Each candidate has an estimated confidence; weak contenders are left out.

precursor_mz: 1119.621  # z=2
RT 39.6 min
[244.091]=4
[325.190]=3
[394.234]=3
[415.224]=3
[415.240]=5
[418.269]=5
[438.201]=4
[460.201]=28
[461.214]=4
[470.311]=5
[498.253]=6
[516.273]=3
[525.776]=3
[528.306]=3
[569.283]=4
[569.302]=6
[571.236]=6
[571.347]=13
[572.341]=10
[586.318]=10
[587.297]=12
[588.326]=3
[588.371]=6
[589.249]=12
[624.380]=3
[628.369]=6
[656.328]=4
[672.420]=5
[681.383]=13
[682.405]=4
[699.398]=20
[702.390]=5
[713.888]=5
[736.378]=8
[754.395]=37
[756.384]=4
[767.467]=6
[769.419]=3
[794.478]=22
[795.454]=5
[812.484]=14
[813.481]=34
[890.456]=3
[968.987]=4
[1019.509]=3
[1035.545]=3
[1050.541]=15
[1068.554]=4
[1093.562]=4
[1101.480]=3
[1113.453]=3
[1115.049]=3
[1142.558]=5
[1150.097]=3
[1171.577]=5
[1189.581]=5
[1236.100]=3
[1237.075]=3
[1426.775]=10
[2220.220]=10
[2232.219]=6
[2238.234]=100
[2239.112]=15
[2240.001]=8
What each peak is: 418.269 is y4, 588.371 is y6 +GL, 1426.775 is y13, 713.888 is y13^2, 586.318 is b6, 699.398 is b7 +L, 812.484 is b8 +L, 571.347 is y6-NH3, 325.190 is b3-H2O, 498.253 is b5-NH3, 569.302 is b6-NH3, 681.383 is b7-H2O, 794.478 is b8-H2O, 795.454 is b8-NH3, 2238.234 is precursor
Peptide: LQTATALLPQEVQ(+0.98)QQGLTVAK [less likely]; or LQTATALLPQEVQQ(+0.98)QGLTVAK [less likely]; or LQTATALLPQEVQQQ(+0.98)GLTVAK [less likely]; or LQTATALLPQ(+0.98)EVQQQGLTVAK [less likely]

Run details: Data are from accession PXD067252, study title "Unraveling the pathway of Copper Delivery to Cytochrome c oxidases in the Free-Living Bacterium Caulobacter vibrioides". Sample origin: Caulobacter vibrioides NA1000. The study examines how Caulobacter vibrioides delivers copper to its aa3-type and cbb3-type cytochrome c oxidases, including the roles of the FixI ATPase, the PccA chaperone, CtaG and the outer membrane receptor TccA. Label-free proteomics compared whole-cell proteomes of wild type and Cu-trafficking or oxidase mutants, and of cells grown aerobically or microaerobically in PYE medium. Experimental condition: strain: NA1000; material: whole cells. Digestion was done with trypsin. What were the spectra measured on? timsTOF Pro.